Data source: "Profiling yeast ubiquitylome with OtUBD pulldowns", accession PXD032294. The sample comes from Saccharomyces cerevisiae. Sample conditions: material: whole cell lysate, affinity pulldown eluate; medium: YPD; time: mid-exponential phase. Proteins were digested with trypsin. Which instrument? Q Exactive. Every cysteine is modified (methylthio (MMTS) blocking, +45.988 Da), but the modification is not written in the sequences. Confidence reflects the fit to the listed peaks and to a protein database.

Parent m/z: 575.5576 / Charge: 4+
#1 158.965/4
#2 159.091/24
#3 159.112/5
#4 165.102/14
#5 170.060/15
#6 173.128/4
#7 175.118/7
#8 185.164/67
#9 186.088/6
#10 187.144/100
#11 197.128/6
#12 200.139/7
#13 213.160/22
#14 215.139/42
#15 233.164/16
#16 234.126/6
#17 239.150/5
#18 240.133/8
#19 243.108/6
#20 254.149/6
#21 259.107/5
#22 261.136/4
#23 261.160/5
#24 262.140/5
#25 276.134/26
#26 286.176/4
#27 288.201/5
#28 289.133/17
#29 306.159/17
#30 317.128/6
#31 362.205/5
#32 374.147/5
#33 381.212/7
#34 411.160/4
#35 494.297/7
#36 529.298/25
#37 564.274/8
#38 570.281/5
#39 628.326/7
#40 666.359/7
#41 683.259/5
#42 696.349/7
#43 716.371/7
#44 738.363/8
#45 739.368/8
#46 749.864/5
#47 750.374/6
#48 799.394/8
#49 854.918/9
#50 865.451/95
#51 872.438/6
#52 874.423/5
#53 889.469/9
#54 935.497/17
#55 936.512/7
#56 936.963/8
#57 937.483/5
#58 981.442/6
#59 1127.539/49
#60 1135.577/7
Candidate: VLTLFQVDQKPSNYHGPIDK 0.90
Mods: none
Error: +0.2 ppm
Matched intensity: 28%
Bond coverage: 9 of 19
Measured neutral mass: 2298.201 Da
Residues whose order the peaks leave open: V1-L2, T3-L4, F5-Q6, D8-Q9, P11-Y14, G16-I18, D19-K20
Fragment assignments: {"185.164": "a2", "1127.539": "y10", "529.298": "y5", "213.160": "b2", "854.918": "y15-NH3++", "564.274": "y10++", "799.394": "y14++", "936.963": "y16++", "696.349": "y18+++", "666.359": "y6", "628.326": "y11++", "749.864": "y13++", "262.140": "y2", "362.205": "int(TLF)"}